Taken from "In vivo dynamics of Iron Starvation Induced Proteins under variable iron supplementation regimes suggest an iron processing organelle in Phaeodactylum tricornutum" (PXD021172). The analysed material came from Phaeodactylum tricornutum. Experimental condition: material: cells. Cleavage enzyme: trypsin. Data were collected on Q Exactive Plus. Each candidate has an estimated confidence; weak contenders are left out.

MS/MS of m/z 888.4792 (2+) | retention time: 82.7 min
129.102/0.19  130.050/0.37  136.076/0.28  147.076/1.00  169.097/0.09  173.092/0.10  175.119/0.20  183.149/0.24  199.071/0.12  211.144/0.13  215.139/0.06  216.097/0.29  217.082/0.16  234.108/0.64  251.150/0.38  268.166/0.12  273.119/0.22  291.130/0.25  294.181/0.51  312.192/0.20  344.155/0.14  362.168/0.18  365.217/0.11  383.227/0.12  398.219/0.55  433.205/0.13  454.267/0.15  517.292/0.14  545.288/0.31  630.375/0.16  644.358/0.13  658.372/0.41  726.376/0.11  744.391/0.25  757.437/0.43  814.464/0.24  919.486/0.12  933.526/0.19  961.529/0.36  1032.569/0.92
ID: LHFFLVGFAPLTAAGSQ - 99%
Theoretical neutral mass: 1774.9406 Da
Cleavages seen: 13 of 16
Measured neutral mass: 1774.944 Da
Specificity: one end was not made by the enzyme
Fragment annotation:
129.102/0.19[unassigned]  130.050/0.37[y1-NH3]  136.076/0.28[unassigned]  147.076/1.00[y1]  169.097/0.09[AP internal]  173.092/0.10[TA internal]  175.119/0.20[unassigned]  183.149/0.24[PL-CO internal]  199.071/0.12[unassigned]  211.144/0.13[PL internal]  215.139/0.06[LT internal]  216.097/0.29[y2-H2O]  217.082/0.16[y2-NH3]  234.108/0.64[y2]  251.150/0.38[b2]  268.166/0.12[unassigned]  273.119/0.22[y3-H2O]  291.130/0.25[y3]  294.181/0.51[PLT-H2O internal]  312.192/0.20[PLT internal]  344.155/0.14[y4-H2O]  362.168/0.18[y4]  365.217/0.11[unassigned]  383.227/0.12[APLT internal]  398.219/0.55[b3]  433.205/0.13[y5]  454.267/0.15[PLTAA internal]  517.292/0.14[a4]  545.288/0.31[b4]  630.375/0.16[a5]  644.358/0.13[unassigned]  658.372/0.41[b5]  726.376/0.11[y8-H2O]  744.391/0.25[y8]  757.437/0.43[b6]  814.464/0.24[b7]  919.486/0.12[unassigned]  933.526/0.19[unassigned]  961.529/0.36[b8]  1032.569/0.92[b9]